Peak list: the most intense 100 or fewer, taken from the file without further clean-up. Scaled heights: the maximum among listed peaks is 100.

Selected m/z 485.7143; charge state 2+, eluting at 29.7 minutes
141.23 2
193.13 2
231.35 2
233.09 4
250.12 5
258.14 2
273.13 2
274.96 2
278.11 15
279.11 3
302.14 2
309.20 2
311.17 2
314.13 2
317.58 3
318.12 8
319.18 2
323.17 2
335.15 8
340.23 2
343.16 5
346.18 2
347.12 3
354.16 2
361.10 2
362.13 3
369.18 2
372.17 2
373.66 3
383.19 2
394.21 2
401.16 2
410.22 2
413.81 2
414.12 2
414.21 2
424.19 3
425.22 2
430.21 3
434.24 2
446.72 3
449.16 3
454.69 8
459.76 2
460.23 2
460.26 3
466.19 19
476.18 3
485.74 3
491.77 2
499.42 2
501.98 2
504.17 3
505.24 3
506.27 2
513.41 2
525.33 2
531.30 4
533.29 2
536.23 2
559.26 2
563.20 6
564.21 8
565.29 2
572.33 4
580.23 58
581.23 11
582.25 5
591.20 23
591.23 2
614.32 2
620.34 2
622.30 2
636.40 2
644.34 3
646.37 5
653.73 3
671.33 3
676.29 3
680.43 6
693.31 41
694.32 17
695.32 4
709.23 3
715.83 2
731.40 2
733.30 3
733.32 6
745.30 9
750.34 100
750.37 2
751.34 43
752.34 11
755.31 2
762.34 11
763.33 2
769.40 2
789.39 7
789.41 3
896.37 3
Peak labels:
335.15 → y2 +C(cam)R
466.19 → y3 +M
580.23 → y4 +N
693.31 → y5 +L
750.34 → y6 +G
278.11 → b2 +(cam)-YG
505.24 → b4 +LN
318.12 → y2-NH3
449.16 → y3-NH3
563.20 → y4-NH3
733.30 → y6-NH3
250.12 → a2
279.11 → b2 M+1
581.23 → y4 M+1
694.32 → y5 M+1
695.32 → y5 M+2
751.34 → y6 M+1
752.34 → y6 M+2
Rank 1: (cam)-YGLNMC(cam)R - probable, 85%
Mods: carbamidomethylation on the N-terminus and carbamidomethylation on C6 | Elemental formula: C39H63N13O12S2 | Cleavages seen: 5 of 6 | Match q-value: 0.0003 | Source protein: Small ribosomal subunit protein uS14 (RPS29, P62273) | Taxon: Homo sapiens | Precursor neutral mass: 969.414 Da | Residues whose order the peaks leave open: C6-R7

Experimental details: The sample was obtained from Homo sapiens. Protease used: trypsin.